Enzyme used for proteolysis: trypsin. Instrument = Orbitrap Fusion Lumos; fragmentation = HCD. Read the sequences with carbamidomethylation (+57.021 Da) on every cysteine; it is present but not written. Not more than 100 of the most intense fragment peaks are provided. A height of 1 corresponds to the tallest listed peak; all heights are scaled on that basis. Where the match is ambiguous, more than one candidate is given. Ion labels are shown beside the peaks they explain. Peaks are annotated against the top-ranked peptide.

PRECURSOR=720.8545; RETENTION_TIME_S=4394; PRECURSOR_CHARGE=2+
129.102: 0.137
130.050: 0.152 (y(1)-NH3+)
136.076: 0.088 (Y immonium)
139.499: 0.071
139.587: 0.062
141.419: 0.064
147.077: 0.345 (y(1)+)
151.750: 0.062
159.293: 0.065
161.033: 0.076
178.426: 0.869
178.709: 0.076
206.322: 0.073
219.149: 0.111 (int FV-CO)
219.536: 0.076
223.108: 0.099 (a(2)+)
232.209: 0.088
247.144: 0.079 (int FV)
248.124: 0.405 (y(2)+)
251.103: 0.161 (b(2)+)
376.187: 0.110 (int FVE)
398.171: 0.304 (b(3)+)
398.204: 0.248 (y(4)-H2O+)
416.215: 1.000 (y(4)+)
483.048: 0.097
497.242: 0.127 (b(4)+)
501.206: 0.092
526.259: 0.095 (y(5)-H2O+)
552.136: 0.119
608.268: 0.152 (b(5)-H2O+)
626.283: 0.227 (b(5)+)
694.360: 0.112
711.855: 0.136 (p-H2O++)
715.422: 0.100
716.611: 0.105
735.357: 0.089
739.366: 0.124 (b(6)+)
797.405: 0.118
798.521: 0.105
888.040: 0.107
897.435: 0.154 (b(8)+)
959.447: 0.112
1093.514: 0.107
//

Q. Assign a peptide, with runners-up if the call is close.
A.
- SYFVELGTQPATQ [99%]

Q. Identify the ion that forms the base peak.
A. That peak, m/z 416.215, is y(4)+: the last 4 residues (PATQ), charge 1+.

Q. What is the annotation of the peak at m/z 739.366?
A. m/z 739.366 represents b(6)+, namely the first 6 residues (SYFVEL), charge 1+.

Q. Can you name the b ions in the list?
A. b2, b3, b4, b5, b6 and b8.

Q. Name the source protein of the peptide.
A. Apolipoprotein A-II (APOA2, P02652), residues 88 to 100.